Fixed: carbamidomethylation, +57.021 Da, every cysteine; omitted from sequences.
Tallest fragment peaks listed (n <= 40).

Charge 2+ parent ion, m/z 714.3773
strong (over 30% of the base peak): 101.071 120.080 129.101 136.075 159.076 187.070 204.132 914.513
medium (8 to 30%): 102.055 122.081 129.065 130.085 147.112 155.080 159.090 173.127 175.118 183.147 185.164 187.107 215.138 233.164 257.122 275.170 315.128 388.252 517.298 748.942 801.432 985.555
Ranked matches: {"DAQQAINGLELAGK": "99%"}
Error: -1.1 ppm
Explained intensity: 59%
Observed mass: 1426.740 Da
Order not shown by the fragments: D1-A2, N7-L9
Fragment matches:
- 147.112: y1
- 204.132: y2
- 275.170: y3
- 388.252: y4
- 517.298: y5
- 801.432: y8
- 914.513: y9
- 985.555: y10
- 187.070: b2
- 315.128: b3
- 129.101: y1-H2O
- 130.085: y1-NH3
- 187.107: y2-NH3
- 159.076: a2
- 129.065: int AG
- 257.122: int QQ
- 101.071: Imm-Q
- 102.055: Imm-E

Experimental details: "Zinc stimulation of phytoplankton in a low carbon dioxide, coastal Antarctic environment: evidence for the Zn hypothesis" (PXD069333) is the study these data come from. Digestion was done with trypsin. Note that the instrument was Orbitrap Fusion.